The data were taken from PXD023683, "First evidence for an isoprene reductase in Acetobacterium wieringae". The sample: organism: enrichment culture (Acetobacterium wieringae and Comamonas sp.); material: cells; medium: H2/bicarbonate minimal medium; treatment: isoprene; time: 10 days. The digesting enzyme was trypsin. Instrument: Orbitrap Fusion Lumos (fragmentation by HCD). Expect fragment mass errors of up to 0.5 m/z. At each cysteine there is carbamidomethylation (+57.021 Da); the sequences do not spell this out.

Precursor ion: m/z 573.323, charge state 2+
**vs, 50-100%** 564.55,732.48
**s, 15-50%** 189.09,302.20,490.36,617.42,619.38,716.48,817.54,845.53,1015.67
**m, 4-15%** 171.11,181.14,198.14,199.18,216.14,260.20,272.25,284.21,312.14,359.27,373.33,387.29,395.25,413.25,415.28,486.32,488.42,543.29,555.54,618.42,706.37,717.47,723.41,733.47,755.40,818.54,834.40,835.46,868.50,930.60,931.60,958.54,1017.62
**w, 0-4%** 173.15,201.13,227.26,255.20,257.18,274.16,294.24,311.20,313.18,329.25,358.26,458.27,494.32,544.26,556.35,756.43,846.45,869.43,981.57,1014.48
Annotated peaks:
m/z 198.14: b2-H2O
m/z 199.18: b2-NH3
m/z 216.14: b2
m/z 260.20: y2
m/z 311.20: b3-H2O
m/z 312.14: b3-NH3
m/z 329.25: b3
m/z 373.33: y3
m/z 413.25: b4-NH3
m/z 488.42: y4
m/z 564.55: precursor-H2O^2+
m/z 617.42: y5
m/z 618.42: y5 13C
m/z 716.48: y6
m/z 717.47: y6 13C
m/z 755.40: b7-H2O
m/z 817.54: y7
m/z 818.54: y7 13C
m/z 868.50: b8-H2O
m/z 930.60: y8
m/z 931.60: y8 13C
m/z 981.57: b9-H2O
m/z 1017.62: y9
Leading candidate: QSLTVEDLLK
Assignment confidence: 0.99
Modified residues: none; Theoretical neutral mass: 1144.6340 Da